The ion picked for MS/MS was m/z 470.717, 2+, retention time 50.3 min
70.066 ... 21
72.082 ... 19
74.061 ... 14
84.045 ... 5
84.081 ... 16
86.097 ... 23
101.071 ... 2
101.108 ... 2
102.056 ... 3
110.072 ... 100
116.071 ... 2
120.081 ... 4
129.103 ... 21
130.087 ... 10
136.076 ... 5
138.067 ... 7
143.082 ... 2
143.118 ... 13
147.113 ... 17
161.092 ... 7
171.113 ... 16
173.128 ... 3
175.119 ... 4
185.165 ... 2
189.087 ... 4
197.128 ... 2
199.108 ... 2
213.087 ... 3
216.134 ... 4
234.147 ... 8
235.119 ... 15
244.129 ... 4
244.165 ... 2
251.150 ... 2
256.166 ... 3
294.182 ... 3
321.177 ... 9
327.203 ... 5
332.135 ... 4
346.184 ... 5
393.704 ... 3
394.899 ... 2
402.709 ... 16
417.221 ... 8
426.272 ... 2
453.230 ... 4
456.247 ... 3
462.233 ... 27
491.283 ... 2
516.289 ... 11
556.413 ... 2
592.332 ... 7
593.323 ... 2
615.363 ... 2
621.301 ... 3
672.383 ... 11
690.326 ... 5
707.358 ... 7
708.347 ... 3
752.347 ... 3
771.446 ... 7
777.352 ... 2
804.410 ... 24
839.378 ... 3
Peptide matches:
* TSDDEVFK (fairly confident)
Modified residues: none; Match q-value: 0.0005; From protein: Carboxypeptidase D (CPD, O75976); Protein positions: 282-289; Protein's organism: Homo sapiens; Observed mass: 939.419 Da; Order taken from the database: D3-V6
Fragment assignments: 72.082 imm V, 74.061 a(1), 84.045 imm E-H2O, 84.081 imm K-NH3, 101.108 imm K, 102.056 imm E, 120.081 imm F, 129.103 y(1)-H2O, 130.087 y(1)-NH3, 147.113 y(1), 161.092 a(2), 189.087 b(2), 294.182 y(2), 752.347 y(6), 839.378 y(7)
Probable co-eluting peptide: AVVGVVAGGGR (2+), giving 171.113 b(2), 175.119 y(1), 327.203 b(4), 346.184 y(4), 417.221 y(5), 426.272 b(5), 516.289 y(6), 672.383 y(8), 771.446 y(9)

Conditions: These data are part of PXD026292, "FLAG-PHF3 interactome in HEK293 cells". This one is from Homo sapiens. Sample conditions: strain: HEK293T; material: cells (anti-FLAG immunoprecipitate); time: 48 h after transfection. Digested with trypsin. The peptide ions were fragmented by HCD; the mass spectrometer was Q Exactive.